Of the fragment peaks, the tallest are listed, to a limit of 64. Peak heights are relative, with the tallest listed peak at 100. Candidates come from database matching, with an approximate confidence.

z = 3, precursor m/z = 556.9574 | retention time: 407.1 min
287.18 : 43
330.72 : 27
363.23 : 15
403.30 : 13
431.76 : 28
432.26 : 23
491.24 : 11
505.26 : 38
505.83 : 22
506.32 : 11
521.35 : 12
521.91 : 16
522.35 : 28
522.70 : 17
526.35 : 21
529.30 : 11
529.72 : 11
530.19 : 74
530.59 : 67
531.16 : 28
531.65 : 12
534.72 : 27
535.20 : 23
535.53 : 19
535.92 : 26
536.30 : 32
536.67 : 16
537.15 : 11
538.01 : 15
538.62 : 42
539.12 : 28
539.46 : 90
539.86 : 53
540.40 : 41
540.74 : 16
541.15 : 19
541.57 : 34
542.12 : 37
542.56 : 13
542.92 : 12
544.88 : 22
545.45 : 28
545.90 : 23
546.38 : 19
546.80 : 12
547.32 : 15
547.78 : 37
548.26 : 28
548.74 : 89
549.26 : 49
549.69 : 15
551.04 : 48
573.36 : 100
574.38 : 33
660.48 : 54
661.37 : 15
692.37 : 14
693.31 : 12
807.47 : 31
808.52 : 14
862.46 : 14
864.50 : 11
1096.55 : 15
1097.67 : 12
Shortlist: unassigned
Neutral mass: 1667.850 Da

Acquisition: Sample details: organism: marine plankton community; material: particulate biomass on filter; setting: 300 m depth; station: 5. The proteins were cleaved with trypsin. Instrument of acquisition: Orbitrap Fusion. Fragment m/z values are accurate only to about 0.5.